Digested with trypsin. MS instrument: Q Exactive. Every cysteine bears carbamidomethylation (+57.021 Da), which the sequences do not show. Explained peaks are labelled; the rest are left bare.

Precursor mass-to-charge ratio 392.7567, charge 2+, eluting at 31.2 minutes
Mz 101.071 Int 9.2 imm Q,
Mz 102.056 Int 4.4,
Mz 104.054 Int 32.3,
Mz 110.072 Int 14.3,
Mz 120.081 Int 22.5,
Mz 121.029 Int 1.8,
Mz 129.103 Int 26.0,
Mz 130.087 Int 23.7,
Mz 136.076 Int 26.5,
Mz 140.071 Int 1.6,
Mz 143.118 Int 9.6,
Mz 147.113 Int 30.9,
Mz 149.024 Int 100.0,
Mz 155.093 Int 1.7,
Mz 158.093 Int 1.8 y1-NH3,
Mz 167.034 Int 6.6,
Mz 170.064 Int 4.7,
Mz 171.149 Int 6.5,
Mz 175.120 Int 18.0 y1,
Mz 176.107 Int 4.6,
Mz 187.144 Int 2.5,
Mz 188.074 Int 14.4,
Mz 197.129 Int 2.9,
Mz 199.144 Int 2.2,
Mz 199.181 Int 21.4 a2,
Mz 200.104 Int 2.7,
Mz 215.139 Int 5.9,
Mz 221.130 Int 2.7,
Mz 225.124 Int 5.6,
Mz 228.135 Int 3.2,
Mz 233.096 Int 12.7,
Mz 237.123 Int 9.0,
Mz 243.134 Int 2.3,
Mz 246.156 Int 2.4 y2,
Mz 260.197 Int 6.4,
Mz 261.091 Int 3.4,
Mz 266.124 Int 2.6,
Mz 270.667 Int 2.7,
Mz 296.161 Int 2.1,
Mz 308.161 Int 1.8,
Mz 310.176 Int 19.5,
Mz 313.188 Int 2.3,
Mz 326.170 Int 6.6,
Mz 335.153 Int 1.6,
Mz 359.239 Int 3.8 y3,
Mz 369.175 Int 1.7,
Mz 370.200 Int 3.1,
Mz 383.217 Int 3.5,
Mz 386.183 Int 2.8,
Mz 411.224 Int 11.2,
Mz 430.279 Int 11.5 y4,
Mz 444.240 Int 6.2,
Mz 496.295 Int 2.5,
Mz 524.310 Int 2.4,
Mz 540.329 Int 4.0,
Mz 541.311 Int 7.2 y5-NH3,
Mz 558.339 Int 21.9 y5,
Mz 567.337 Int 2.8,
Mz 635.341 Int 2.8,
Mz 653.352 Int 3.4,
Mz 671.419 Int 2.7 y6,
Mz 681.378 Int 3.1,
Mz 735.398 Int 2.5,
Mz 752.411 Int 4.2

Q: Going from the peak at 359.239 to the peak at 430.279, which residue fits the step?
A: Difference 71.040, in line with alanine (A) (residue mass 71.037).

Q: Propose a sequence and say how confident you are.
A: LIQALAR
Estimated probability: 98%

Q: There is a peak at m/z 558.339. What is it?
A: Ion y5 is the peak at m/z 558.339: the last 5 residues (QALAR), charge 1+.

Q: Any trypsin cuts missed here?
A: No.

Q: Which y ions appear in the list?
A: y1, y2, y3, y4, y5 and y6.

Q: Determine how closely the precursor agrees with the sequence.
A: We calculate m/z 392.7556, so the error is +2.8 ppm.